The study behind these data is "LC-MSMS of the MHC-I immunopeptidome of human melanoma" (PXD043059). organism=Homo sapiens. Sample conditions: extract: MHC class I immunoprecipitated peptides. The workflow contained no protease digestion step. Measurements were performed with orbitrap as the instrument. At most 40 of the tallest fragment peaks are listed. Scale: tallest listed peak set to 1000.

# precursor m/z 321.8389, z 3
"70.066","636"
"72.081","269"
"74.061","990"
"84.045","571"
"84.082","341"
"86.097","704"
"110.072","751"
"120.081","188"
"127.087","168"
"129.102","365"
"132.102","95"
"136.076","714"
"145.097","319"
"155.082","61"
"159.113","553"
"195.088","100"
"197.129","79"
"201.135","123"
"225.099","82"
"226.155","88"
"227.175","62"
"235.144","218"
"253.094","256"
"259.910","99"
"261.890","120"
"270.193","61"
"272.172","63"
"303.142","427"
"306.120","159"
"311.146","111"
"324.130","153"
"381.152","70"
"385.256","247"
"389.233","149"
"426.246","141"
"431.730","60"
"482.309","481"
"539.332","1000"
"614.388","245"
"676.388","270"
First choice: TADHGPPRL [confident]
Mods: none
Calculated mass: 962.4934 Da
Mass error: +1.5 ppm
Cleavages seen: 6 of 8
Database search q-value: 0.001
Taxon: Homo sapiens
Stretches of unproven order: A2-D3, P7-R8
Annotation: {"y1": 132.102, "y3": 385.256, "y4": 482.309, "y5": 539.332, "y6": 676.388, "y8++": 431.730, "y2-H2O": 270.193, "b2-H2O": 155.082, "a1": 74.061, "a2": 145.097, "internal HG": 195.088, "internal DH-CO": 225.099, "internal DH": 253.094, "internal ADH": 324.130, "internal ADHG": 381.152, "imm. P": 70.066, "imm. L/I": 86.097, "imm. H": 110.072}